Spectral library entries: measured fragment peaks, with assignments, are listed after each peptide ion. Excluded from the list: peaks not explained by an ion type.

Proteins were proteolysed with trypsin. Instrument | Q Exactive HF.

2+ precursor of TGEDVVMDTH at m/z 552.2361
• (156.078, 100) = y1
• (159.077, 41) = b2
• (257.126, 50) = y2
• (372.149, 32) = y3
• (503.199, 36) = y4
Posterior probability: 99%

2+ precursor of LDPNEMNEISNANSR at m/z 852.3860
• (158.092, 7) = y1-NH3
• (175.119, 33) = y1
• (184.108, 23) = int. PN-CO
• (185.093, 10) = int. DP-CO
• (201.123, 11) = a2
• (212.103, 87) = int. PN
• (213.086, 9) = int. DP
• (216.097, 19) = int. NE-CO
• (244.092, 20) = int. NE
• (262.150, 14) = y2
• (327.129, 8) = int. DPN
• (341.145, 82) = int. PNE
• (359.166, 10) = y3-NH3
• (375.134, 10) = int. NEM
• (376.192, 15) = y3
• (447.235, 24) = y4
• (456.169, 11) = int. DPNE
• (472.185, 15) = int. PNEM
• (561.271, 17) = y5
• (648.306, 100) = y6
• (715.270, 7) = int. PNEMNE
• (761.391, 69) = y7
• (872.419, 9) = y8-H2O
• (873.401, 6) = y8-NH3
• (890.434, 37) = y8
• (987.457, 9) = y9-NH3
• (1004.475, 73) = y9
• (1118.484, 9) = y10-NH3
• (1135.517, 47) = y10
• (1246.531, 10) = y11-H2O
• (1264.556, 25) = y11
• (1378.587, 10) = y12
• (1379.589, 11) = y12 isotope
Posterior probability: 99%

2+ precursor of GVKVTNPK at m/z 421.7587
• (129.102, 100) = a2
• (130.086, 13) = y1-NH3
• (147.113, 13) = y1
• (157.097, 4) = b2
• (226.155, 6) = y2-H2O
• (244.165, 22) = y2
• (341.178, 3) = y3-NH3
• (358.209, 4) = y3
• (384.261, 3) = b4
• (459.255, 10) = y4
• (558.327, 12) = y5
• (686.417, 8) = y6
Posterior probability: 99%

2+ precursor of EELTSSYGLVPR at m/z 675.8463
• (136.076, 100) = immonium Y
• (175.120, 39) = y1
• (185.166, 72) = int. LV-CO
• (197.130, 37) = int. VP
• (213.160, 48) = int. LV
• (215.140, 29) = int. LT
• (231.098, 70) = a2
• (255.145, 48) = y2-NH3
• (259.093, 75) = b2
• (272.172, 53) = y2
• (541.349, 63) = y5
• (878.470, 80) = y8
• (979.524, 46) = y9
• (1092.599, 32) = y10
Posterior probability: 99%

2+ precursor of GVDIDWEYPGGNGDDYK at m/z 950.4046
• (129.103, 59) = a2
• (130.086, 8) = y1-NH3
• (136.076, 19) = immonium Y
• (147.113, 11) = y1
• (157.097, 31) = b2
• (159.092, 25) = immonium W
• (212.103, 5) = int. PGG
• (272.124, 58) = b3
• (310.176, 16) = y2
• (328.187, 10) = int. VDI
• (344.145, 15) = int. DID
• (357.216, 10) = a4
• (385.208, 5) = b4
• (425.203, 14) = y3
• (431.155, 11) = int. DWE
• (498.194, 28) = int. PGGNGD
• (500.230, 7) = b5
• (530.227, 6) = int. DIDW
• (597.253, 12) = y5
• (711.300, 8) = y6
• (768.318, 11) = y7
• (825.336, 12) = y8
• (904.381, 11) = y9-H2O
• (905.368, 11) = y9-NH3
• (922.392, 100) = y9
• (1068.427, 5) = y10-NH3
• (1085.466, 21) = y10
• (1214.489, 7) = y11
Posterior probability: 99%

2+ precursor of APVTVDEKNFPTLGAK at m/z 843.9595
• (120.081, 25) = immonium F
• (129.102, 100) = y1-H2O
• (130.086, 16) = y1-NH3
• (141.102, 52) = a2
• (147.112, 24) = y1
• (169.097, 75) = b2
• (169.133, 31) = int. PV-CO
• (171.113, 10) = int. LG
• (197.128, 32) = int. PV
• (201.122, 21) = y2-NH3
• (250.154, 16) = b3-H2O
• (268.164, 27) = b3
• (275.171, 28) = y3
• (280.165, 26) = int. PVT-H2O
• (298.175, 14) = int. PVT
• (351.202, 24) = b4-H2O
• (369.213, 15) = b4
• (388.253, 20) = y4
• (586.357, 71) = y6
• (733.422, 15) = y7
• (1219.630, 16) = y11
Posterior probability: 99%